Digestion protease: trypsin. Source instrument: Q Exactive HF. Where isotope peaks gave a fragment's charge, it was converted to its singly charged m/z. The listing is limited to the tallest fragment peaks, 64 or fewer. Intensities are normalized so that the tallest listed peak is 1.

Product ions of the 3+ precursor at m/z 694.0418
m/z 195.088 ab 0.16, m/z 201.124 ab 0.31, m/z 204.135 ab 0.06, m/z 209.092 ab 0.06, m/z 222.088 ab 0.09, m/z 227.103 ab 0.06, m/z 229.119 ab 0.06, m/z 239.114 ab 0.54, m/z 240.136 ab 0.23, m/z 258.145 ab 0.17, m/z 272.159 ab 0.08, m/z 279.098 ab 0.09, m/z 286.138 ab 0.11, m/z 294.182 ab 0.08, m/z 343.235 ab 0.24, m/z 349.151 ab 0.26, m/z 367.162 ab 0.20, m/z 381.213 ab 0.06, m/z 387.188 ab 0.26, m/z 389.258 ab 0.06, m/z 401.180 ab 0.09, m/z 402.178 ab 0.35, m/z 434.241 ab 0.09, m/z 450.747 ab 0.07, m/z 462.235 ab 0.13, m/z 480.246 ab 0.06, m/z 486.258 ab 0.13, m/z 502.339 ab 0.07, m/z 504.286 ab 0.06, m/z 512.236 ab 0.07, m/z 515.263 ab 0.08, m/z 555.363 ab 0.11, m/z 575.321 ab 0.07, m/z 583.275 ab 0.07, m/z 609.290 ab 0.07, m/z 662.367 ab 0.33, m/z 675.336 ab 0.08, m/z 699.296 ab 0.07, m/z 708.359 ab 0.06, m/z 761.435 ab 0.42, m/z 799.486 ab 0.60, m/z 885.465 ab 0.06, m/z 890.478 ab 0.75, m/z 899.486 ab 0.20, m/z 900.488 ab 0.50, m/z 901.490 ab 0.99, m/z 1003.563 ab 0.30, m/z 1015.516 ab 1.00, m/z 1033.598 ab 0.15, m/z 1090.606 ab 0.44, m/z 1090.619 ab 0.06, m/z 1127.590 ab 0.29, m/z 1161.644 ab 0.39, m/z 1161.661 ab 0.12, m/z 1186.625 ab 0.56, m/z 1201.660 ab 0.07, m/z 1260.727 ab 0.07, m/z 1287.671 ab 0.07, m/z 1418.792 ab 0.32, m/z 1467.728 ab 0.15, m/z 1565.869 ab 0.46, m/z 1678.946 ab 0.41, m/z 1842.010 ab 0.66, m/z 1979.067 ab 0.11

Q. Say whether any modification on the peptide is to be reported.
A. No, there is none to report.

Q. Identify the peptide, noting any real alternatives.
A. THYLFGTVAGPHPFPALVR [confident]

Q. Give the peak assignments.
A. y5 = 555.363 | y7 = 799.486 | y9 = 1033.598 | y10 = 1090.619 | y11 = 1161.661 | y12 = 1260.727 | y14 = 1418.792 | y15 = 1565.869 | y16 = 1678.946 | y17 = 1842.010 | y18 = 1979.067 | b2 = 239.114 | b3 = 402.178 | b4 = 515.263 | internal-GTV-H2O = 240.136 | internal-GTV = 258.145 | internal-TVA = 272.159